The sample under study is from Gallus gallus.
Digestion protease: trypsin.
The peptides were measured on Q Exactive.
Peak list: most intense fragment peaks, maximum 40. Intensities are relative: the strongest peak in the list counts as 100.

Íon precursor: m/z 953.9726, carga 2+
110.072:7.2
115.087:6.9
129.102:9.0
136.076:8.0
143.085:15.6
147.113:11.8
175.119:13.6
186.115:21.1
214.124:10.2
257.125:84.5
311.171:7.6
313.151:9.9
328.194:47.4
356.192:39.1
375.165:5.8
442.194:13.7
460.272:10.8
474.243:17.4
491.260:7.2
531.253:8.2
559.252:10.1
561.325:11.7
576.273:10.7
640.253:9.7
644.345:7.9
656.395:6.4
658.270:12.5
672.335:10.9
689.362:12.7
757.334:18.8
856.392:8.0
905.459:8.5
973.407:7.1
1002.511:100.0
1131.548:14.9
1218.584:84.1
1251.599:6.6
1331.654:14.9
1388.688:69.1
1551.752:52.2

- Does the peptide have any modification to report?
  Nope.

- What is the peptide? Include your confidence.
  - AANVYGISEPSQESEVVK: near certain, 99%

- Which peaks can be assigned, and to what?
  {"a2+": 115.087, "y1-H2O+": 129.102, "imm(Y)": 136.076, "y1+": 147.113, "b3+": 257.125, "int PSQ": 313.151, "b4+": 356.192, "int EPSQ": 442.194, "b6-NH3+": 559.252, "y5+": 561.325, "b6+": 576.273, "int PSQESE": 658.270, "b7-NH3+": 672.335, "b7+": 689.362, "y8+": 905.459, "y9+": 1002.511, "y10+": 1131.548, "y11+": 1218.584, "y12+": 1331.654, "y13+": 1388.688, "y14+": 1551.752}

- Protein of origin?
  Myosin light chain kinase, smooth muscle (Mylk, P11799), residues 1393 to 1410; it is shared, with other genes numbering 1.

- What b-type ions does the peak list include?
  b3, b4, b6 and b7.